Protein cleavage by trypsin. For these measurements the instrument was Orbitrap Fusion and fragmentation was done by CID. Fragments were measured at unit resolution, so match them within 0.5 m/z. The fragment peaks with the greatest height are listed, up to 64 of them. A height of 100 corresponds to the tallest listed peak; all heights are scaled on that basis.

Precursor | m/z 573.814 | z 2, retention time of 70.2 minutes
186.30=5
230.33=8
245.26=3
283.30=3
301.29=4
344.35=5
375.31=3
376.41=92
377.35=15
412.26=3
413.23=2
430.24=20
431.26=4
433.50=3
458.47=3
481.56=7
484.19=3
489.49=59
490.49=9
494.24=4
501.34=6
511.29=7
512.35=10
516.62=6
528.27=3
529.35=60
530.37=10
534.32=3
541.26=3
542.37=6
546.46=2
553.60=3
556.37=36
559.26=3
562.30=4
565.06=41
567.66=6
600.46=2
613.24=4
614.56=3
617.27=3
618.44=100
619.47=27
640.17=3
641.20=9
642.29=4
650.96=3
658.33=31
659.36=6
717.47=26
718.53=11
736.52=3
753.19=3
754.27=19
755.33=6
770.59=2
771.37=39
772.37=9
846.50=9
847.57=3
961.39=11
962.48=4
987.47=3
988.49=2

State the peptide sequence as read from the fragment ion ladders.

The precursor ion at m/z 573.814 carries charge 2+, so its neutral mass is 1145.613 Da.

y ions read from the C-terminal end; the starting point is water plus a proton (19.018):
y1 376.41: +357.39 = K(+229.16)
y2 489.49: +113.08 = L/I
y3 618.44: +128.95 = E
y4 717.47: +99.03 = V
y5 846.50: +129.03 = E
y6 961.39: +114.89 = D
Intact peptide (MH+) less the final y ion: 185.23 = maybe A + N, or G + Q; order not shown

b series read N-terminus first; origin at a proton (1.007):
b2 186.30: +185.29 = maybe A + N, or G + Q; order not shown
b3 301.29: +114.99 = D
b4 430.24: +128.95 = E
b5 529.35: +99.11 = V
b6 658.33: +128.98 = E
b7 771.37: +113.04 = L/I
Gap from the last b ion to MH+ - H2O: 357.24 = K(+229.16)

What the steps support is [185.29]DEVELK(+229.16); they leave the rest open. L stands for leucine or isoleucine, which have the same mass.

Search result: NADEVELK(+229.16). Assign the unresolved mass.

- NA: calculated 185.080, observed 185.29
The whole peptide comes to 1145.613 Da, against 1145.613 measured.

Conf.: 99%
Peak assignments: 186.30 = b2 | 283.30 = b3-18 | 301.29 = b3 | 376.41 = y1 | 377.35 = y1 M+1 | 412.26 = b4-18 | 430.24 = b4 | 431.26 = b4 M+1 | 489.49 = y2 | 490.49 = y2 M+1 | 511.29 = b5-18 | 512.35 = b5-17 | 529.35 = b5 | 530.37 = b5 M+1 | 565.06 = precursor-18^2+ | 600.46 = y3-18 | 618.44 = y3 | 619.47 = y3 M+1 | 641.20 = b6-17 | 642.29 = b6-17 M+1 | 658.33 = b6 | 659.36 = b6 M+1 | 717.47 = y4 | 718.53 = y4 M+1 | 754.27 = b7-17 | 755.33 = b7-17 M+1 | 771.37 = b7 | 772.37 = b7 M+1 | 846.50 = y5 | 847.57 = y5 M+1 | 961.39 = y6 | 962.48 = y6 M+1